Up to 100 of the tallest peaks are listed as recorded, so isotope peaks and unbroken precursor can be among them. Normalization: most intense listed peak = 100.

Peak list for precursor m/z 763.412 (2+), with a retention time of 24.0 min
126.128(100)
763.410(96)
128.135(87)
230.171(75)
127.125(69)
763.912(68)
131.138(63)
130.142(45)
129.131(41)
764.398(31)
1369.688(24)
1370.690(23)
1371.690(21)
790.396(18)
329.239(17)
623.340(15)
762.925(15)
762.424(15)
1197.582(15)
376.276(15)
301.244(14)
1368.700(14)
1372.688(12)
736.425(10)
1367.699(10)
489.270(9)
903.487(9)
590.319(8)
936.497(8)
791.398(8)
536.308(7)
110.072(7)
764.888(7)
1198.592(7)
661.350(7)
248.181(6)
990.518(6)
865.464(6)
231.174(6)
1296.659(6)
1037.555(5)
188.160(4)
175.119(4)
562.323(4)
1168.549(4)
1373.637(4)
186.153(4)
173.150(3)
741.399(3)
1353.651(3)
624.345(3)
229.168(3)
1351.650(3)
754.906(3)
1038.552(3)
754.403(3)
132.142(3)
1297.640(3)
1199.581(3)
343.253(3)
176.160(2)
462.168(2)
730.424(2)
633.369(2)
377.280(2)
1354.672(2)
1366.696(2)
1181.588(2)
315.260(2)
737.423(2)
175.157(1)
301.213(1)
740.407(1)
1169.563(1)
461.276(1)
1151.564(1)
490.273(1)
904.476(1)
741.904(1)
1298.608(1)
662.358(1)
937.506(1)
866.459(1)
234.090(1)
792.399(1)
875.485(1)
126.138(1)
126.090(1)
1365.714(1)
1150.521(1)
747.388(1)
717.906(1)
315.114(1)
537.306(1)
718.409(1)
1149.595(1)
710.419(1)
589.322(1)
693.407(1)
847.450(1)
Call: [TMT6plex]-VC[Carbamidomethyl]TAELSC[Carbamidomethyl]K[TMT6plex]
Match probability: 0.99
Mods: a TMT 6/10/11-plex tag on the N-terminus, carbamidomethylation on C2, carbamidomethylation on C8 and a TMT 6/10/11-plex tag on K9
Monoisotopic mass: 1524.8046 Da
Intensity explained: 76%
Bond coverage: 8 of 8
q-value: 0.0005
Protein match: Proteoglycan 4 (PRG4, Q92954)
Protein's organism: Homo sapiens
Measured neutral mass: 1524.809 Da
Peaks accounted for:
126.128 → tag reporter
127.125 → tag reporter
128.135 → tag reporter
129.131 → tag reporter
130.142 → tag reporter
131.138 → tag reporter
132.142 → tag reporter 13C
230.171 → whole tag
231.174 → whole tag 13C
301.244 → a1
329.239 → b1
376.276 → y1
377.280 → y1 13C
461.276 → a2
462.168 → C[Carbamidomethyl]TAE internal
489.270 → b2
490.273 → b2 13C
536.308 → y2
562.323 → a3
590.319 → b3
623.340 → y3
624.345 → y3 13C
661.350 → b4
662.358 → b4 13C
718.409 → y4-H2O
736.425 → y4
737.423 → y4 13C
754.403 → prec-H2O²⁺
754.906 → prec-NH3²⁺
763.410 → prec²⁺
763.912 → prec²⁺ 13C
790.396 → b5
791.398 → b5 13C
792.399 → b5 13C2
847.450 → y5-H2O
865.464 → y5
875.485 → a6
903.487 → b6
936.497 → y6
937.506 → y6 13C
990.518 → b7
1037.555 → y7
1038.552 → y7 13C
1197.582 → y8
1198.592 → y8 13C

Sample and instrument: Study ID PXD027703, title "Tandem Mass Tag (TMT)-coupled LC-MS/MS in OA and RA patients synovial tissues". The biological material was derived from Homo sapiens. Sample details: run type: fraction series; material: synovial tissue; mixed groups: rheumatoid arthritis pools and osteoarthritis pools; extract: high pH reversed-phase peptide fraction. Enzymatic digestion was performed using trypsin. Measured on Q Exactive (HCD).